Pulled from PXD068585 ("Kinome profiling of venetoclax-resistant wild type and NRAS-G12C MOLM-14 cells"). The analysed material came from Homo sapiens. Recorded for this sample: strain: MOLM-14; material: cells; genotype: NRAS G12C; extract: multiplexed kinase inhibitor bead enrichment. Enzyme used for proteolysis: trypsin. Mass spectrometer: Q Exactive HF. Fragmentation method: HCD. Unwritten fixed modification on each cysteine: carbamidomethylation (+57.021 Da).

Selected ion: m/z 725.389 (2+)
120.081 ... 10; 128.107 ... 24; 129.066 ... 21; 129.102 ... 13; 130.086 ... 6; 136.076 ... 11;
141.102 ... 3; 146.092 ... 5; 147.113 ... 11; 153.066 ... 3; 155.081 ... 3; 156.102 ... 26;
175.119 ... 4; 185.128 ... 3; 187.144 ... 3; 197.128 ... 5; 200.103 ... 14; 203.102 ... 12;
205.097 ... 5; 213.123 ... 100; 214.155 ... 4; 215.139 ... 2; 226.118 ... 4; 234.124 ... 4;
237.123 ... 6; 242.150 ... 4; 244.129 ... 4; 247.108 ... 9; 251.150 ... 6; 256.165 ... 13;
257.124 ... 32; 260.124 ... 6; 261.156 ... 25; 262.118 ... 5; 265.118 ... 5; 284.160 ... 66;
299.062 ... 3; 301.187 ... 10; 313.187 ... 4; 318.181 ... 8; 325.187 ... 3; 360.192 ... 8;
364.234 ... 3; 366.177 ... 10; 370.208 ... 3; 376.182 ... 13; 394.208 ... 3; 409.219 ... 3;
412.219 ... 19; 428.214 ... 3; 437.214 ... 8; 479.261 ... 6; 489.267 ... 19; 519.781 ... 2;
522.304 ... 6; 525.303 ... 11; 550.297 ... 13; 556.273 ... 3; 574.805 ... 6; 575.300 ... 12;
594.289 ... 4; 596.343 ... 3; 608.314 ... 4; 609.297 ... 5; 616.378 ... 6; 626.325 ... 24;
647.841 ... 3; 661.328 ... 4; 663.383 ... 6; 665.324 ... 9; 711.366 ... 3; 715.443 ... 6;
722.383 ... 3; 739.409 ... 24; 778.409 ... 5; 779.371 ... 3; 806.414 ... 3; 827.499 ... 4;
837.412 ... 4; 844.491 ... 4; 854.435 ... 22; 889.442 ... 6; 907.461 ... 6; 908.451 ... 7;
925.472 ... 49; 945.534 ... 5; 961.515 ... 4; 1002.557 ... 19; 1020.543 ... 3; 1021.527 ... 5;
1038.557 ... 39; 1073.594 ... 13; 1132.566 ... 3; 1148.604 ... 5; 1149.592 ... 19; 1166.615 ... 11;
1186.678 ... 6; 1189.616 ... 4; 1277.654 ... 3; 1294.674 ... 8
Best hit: [+42.0106]-LGAQLADLHLDNK
Probability correct: 90%
Mods: acetylation on the N-terminus
Chemical formula: C63H104N18O21
Backbone bonds with an ion: 12 of 12
Species: Homo sapiens
Precursor neutral mass: 1448.763 Da
Annotation:
  128.107 a1+
  129.066 internal GA
  129.102 y1-H2O+
  130.086 y1-NH3+
  147.113 y1+
  156.102 b1+
  185.128 a2+
  200.103 internal AQ
  213.123 b2+
  214.155 internal QL-CO
  242.150 internal QL
  244.129 y2-NH3+
  251.150 internal LH
  256.165 a3+
  257.124 internal GAQ
  261.156 y2+
  284.160 b3+
  313.187 internal AQL
  364.234 internal LHL
  366.177 internal DLH
  370.208 y6++
  376.182 y3+
  394.208 b4-H2O+
  412.219 b4+
  428.214 internal QLAD
  437.214 internal ADLH
  479.261 internal DLHL
  489.267 y4+
  519.781 y9++
  525.303 b5+
  574.805 y10-H2O++
  575.300 y10-NH3++
  596.343 b6+
  608.314 y5-H2O+
  609.297 y5-NH3+
  626.325 y5+
  647.841 y12++
  711.366 b7+
  722.383 y6-NH3+
  739.409 y6+
  837.412 y7-NH3+
  854.435 y7+
  907.461 y8-H2O+
  908.451 y8-NH3+
  925.472 y8+
  961.515 b9+
  1020.543 y9-H2O+
  1021.527 y9-NH3+
  1038.557 y9+
  1148.604 y10-H2O+
  1149.592 y10-NH3+
  1166.615 y10+
  1189.616 b11+
  1277.654 y12-NH3+
  1294.674 y12+